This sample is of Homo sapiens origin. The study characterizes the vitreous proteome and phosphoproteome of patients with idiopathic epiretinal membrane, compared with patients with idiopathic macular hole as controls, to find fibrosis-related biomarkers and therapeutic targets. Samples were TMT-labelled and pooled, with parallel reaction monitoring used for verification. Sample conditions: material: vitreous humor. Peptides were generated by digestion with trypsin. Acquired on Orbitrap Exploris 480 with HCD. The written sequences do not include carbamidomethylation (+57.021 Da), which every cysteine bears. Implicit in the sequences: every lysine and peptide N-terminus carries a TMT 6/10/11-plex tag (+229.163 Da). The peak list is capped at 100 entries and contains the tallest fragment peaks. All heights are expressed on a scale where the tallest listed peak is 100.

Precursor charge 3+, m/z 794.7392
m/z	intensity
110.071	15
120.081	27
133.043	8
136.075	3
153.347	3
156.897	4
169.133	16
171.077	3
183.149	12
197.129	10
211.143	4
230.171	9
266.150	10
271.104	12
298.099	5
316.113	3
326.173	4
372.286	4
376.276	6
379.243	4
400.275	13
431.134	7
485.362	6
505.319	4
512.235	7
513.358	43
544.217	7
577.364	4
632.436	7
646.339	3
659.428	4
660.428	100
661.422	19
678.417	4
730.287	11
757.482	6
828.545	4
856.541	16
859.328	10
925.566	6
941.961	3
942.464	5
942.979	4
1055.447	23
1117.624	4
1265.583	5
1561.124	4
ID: GLLFPVCTPLPVEGELCHD
Reliability: very strong, 99%
Formula: C104[13C]4H169N24[15N]O31S2
Error: -0.2 ppm
Bonds covered: 12 of 18
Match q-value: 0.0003
Source protein: Dickkopf-related protein 3 (DKK3, Q9UBP4)
Residues: 225-243
Organism: Homo sapiens
Termini: one end was not made by the enzyme
Peak annotations: 110.071 = immonium H, 120.081 = immonium F, 133.043 = immonium C(cam), 169.133 = PV-CO internal, 183.149 = PL-CO internal, 197.129 = PV internal, 211.143 = PL internal, 230.171 = tag ion, 271.104 = y2, 298.099 = CH internal, 316.113 = EGE internal, 326.173 = PVE internal, 372.286 = a2, 400.275 = b2, 431.134 = y3, 485.362 = a3, 512.235 = PVEGE internal, 513.358 = b3, 544.217 = y4, 632.436 = a4, 660.428 = b4, 730.287 = y6, 757.482 = b5, 856.541 = b6, 859.328 = y7, 1055.447 = y9, 1117.624 = b8, 1265.583 = y11